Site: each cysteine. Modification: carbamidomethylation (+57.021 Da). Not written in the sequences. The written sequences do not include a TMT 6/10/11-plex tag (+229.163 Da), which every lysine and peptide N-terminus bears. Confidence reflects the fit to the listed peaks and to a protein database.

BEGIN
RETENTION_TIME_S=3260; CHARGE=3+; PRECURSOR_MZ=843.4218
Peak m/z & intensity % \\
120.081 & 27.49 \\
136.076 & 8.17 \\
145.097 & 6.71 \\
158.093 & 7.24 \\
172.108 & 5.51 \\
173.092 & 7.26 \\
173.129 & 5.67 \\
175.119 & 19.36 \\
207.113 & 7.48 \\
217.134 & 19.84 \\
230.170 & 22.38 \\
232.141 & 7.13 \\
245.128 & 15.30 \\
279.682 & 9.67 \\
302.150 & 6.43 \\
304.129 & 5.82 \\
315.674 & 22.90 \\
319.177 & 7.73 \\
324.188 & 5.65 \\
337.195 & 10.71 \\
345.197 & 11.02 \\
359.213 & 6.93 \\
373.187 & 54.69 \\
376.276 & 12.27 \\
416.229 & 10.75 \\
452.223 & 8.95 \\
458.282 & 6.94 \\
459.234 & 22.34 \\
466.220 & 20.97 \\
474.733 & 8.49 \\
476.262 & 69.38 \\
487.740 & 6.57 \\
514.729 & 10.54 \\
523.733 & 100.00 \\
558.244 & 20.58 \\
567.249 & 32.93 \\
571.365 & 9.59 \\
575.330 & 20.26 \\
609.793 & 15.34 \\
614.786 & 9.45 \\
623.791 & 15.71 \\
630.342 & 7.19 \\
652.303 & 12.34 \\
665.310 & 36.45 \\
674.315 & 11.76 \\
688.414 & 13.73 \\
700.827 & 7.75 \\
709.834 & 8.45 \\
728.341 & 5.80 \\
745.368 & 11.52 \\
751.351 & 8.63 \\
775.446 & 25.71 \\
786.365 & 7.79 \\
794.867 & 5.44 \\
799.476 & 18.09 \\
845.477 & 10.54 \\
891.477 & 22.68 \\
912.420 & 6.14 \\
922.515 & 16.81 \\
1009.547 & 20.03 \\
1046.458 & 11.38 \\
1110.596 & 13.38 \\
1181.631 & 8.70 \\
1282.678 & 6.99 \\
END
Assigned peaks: {"y1 +R": 175.119, "y2 +G": 232.141, "y4 +PF": 476.262, "y5 +V": 575.330, "y6 +L": 688.414, "y7 +S": 775.446, "y8 +F": 922.515, "y9 +S": 1009.547, "y10 +T": 1110.596, "y11 +A": 1181.631, "y12 +T": 1282.678, "b1 +E": 359.213, "b3 +RD": 630.342, "b3(2+)": 315.674, "b4 +D": 745.368, "b4(2+)": 373.187, "b6(2+) +GE": 466.220, "b7 +D": 1046.458, "b7(2+)": 523.733, "b8(2+) +S": 567.249, "b9(2+) +L": 623.791, "b10(2+) +T": 674.315, "b11(2+) +A": 709.834, "y1-NH3": 158.093, "y4-NH3": 459.234, "b4-NH3": 728.341, "b7-H2O(2+)": 514.729, "b8-H2O(2+)": 558.244, "b9-H2O(2+)": 614.786, "b10-H2O(2+)": 665.310, "b11-H2O(2+)": 700.827, "b12-H2O(2+)": 751.351, "b13-H2O(2+)": 794.867, "int TA-CO": 145.097, "int TA": 173.092, "int PF-CO": 217.134, "int PF": 245.128, "int PFG": 302.150, "Imm-F": 120.081, "intact tag": 230.170}
Sequence: ERDDGEDSLTATSFSLVPFGR - 99%
Mass error: +1.7 ppm; Explained intensity: 77%; Cleavages seen: 17 of 20; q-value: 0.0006; Protein match: Myeloid leukemia factor 1 (Mlf1, Q8JZS2); Position in protein: 56-76; Observed mass: 2527.244 Da; Order not fixed by the main ion series: R2-D3, G5-E6, P18-F19

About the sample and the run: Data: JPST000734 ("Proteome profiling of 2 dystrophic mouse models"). The origin of the sample is Mus musculus. Experimental condition: strain: C57BL/6 background; material: tibialis anterior muscle; health: mixed: healthy and Duchenne muscular dystrophy models; time: 80 weeks of age; multiplexed genotypes: wild type, mdx, mdx52 (3 mice each); fraction: IEF fraction 18. The protein sample was treated with trypsin for digestion. How were the spectra acquired? On Q Exactive, using HCD.